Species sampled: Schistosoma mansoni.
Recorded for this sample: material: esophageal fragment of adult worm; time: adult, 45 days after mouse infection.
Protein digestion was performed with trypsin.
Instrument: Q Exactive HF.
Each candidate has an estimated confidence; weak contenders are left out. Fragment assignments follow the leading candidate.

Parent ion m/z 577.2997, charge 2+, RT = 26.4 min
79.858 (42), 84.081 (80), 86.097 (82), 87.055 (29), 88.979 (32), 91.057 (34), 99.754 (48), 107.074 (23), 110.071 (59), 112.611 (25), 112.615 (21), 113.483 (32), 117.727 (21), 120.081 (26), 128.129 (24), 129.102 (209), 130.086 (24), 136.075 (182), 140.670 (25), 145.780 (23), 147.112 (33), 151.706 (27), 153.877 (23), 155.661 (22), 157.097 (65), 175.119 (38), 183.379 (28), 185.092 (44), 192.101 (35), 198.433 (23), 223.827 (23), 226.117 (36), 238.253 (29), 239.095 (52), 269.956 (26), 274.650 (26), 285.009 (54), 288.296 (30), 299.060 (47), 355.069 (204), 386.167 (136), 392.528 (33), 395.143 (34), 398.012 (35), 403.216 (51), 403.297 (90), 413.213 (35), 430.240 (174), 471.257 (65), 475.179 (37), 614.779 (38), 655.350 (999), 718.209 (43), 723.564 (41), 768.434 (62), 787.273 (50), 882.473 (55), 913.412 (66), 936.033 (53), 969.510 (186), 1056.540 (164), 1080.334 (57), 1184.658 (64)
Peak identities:
- 175.119: y1+ +R
- 430.240: y4+ +PSA
- 655.350: y6+ +PQ
- 768.434: y7+ +L
- 882.473: y8+ +N
- 969.510: y9+ +S
- 1056.540: y10+ +S
- 185.092: b2+ +PS
- 386.167: b4+ +SN
- 413.213: y4-NH3+
- 157.097: a2+
- 226.117: int. PQ
- 86.097: Imm-L/I
- 87.055: Imm-N
Best candidate: PSSNLPQPSAR
Probability correct: 99%
Alternative assignments: nothing close
Calculated monoisotopic mass: 1152.5887 Da
Explained intensity: 47%
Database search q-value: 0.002
Precursor neutral mass: 1152.585 Da